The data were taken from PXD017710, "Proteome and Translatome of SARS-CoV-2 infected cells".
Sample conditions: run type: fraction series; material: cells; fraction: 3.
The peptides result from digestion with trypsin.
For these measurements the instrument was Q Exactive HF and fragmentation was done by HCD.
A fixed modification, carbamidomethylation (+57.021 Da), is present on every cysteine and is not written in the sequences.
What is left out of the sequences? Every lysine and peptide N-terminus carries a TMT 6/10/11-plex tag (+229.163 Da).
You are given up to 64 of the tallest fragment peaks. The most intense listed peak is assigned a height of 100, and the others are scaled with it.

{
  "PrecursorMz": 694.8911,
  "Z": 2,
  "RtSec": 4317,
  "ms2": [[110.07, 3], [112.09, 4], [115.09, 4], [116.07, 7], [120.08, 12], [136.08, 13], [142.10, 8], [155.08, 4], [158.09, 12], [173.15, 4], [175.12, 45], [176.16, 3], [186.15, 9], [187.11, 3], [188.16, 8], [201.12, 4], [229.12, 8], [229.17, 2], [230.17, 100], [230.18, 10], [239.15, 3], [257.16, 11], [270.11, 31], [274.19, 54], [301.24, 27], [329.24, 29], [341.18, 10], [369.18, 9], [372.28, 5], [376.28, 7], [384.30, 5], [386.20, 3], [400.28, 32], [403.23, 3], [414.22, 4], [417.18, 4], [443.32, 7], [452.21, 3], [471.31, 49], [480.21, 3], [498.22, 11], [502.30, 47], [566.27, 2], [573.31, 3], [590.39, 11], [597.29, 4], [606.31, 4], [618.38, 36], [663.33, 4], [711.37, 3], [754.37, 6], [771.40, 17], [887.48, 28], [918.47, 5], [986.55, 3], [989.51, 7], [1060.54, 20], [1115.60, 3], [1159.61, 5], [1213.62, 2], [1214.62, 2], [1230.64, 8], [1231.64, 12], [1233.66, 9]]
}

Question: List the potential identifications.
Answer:
#1 VAAFPGDVEVR (confidence 0.99)

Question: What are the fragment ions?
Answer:
- 230.17: tag ion
- 274.19: y2
- 471.31: b3
- 502.30: y4
- 175.12: y1
- 618.38: b4
- 400.28: b2
- 270.11: int. PGD
- 329.24: b1
- 887.48: b7
- 301.24: a1
- 1060.54: y10
- 771.40: y7
- 158.09: y1-NH3
- 120.08: immonium F
- 257.16: y2-NH3
- 498.22: int. PGDVE
- 590.39: a4
- 369.18: int. PGDV
- 229.12: int. VE
- 443.32: a3
- 989.51: y9
- 754.37: y7-NH3
- 918.47: y8
- 372.28: a2
- 201.12: int. VE-CO
- 112.09: immonium R-NH3
- 597.29: int. PGDVEV
- 417.18: int. FPGD
- 155.08: int. PG
- 1115.60: b9
- 403.23: y3
- 986.55: b8
- 386.20: y7^2

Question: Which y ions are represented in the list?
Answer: y1, y2, y3, y4, y7, y8, y9 and y10.